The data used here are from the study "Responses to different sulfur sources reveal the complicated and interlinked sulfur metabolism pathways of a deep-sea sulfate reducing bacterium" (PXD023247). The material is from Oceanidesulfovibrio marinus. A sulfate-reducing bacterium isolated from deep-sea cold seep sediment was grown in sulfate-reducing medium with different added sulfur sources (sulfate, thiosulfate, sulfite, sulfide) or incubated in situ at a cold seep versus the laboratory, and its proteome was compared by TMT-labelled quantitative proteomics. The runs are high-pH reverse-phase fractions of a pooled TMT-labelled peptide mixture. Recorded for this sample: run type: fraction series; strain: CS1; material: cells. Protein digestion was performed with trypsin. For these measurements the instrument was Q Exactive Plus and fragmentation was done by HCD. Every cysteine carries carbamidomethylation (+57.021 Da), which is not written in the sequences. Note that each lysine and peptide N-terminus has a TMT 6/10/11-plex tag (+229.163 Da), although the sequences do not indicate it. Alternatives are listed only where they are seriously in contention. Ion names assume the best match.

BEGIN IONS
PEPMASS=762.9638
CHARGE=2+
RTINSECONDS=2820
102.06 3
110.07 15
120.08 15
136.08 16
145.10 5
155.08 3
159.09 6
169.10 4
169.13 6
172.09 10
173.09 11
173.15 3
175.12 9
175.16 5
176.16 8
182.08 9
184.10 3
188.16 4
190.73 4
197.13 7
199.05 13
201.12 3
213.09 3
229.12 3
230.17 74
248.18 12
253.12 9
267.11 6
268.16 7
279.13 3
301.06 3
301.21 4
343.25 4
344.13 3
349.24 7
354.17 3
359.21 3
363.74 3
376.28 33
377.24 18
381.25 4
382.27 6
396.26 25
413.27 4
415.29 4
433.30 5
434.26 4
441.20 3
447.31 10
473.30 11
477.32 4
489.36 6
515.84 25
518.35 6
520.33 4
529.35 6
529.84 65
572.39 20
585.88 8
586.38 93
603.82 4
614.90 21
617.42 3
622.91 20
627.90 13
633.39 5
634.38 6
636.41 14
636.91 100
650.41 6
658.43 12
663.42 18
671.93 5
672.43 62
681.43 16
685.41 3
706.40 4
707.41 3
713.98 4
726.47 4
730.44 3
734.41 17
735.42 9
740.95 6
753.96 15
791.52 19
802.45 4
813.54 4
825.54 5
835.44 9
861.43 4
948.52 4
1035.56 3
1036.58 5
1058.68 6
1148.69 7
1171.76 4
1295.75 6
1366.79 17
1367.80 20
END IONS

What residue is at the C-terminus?
Tyrosine (Y).

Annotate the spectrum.
imm F = 120.08; imm Y = 136.08; int(TA-CO) = 145.10; int(PG) = 155.08; int(TA) = 173.09; y1 = 182.08; intact tag = 230.17; y2 = 253.12; int(PGL) = 268.16; a1 = 349.24; y3 = 354.17; b1 = 377.24; int(PGLL) = 381.25; int(GK) = 415.29; b2 = 434.26; b5²⁺ = 473.30; b6²⁺ = 529.84; b7²⁺ = 586.38; b8-H2O²⁺ = 627.90; b8²⁺ = 636.91; b9-H2O²⁺ = 663.42; b9²⁺ = 672.43; y7 = 734.41; precursor-H2O²⁺ = 753.96; b3 = 791.52; b6 = 1058.68; y9 = 1148.69; b7 = 1171.76

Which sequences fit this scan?
FGKPGLLTAY
Confidence in the match: 0.99

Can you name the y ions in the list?
y1, y2, y3, y7 and y9.

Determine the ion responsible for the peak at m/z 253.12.
Identity of m/z 253.12: y2 - the last 2 residues (AY), charge 1+.